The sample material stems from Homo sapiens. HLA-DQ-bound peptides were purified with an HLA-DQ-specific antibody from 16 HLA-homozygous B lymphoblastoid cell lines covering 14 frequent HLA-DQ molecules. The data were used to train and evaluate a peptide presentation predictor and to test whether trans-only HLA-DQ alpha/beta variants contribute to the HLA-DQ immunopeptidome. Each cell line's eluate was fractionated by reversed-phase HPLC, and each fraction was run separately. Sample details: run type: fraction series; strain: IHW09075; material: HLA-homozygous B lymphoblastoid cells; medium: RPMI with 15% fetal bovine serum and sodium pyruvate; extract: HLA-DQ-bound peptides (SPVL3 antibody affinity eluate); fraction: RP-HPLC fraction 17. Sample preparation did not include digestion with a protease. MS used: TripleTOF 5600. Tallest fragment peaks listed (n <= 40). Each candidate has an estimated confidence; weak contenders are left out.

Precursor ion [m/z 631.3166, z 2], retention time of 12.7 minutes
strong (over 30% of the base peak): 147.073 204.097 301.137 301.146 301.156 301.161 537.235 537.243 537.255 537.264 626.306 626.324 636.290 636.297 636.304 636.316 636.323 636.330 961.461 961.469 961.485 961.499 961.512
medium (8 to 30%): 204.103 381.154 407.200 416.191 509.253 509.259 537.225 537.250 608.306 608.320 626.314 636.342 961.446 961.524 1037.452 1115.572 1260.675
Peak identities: 301.15 is y3, 537.24 is b6, 961.47 is b10, 636.32 is b7, 204.10 is y2, 147.07 is y1, 626.31 is y6, 608.31 is y6-H2O, 1115.57 is b12, 509.25 is a6, 608.32 is a7, 416.19 is y4, 381.15 is int(GDHA)
Proposed peptides:
#1 VGGDHAVPLDPGQ [near certain, 99%]
Mods: none; Elemental formula: C54H84N16O19; Error: +7.0 ppm; Share of listed intensity explained: 32%; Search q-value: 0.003; Protein's organism: Homo sapiens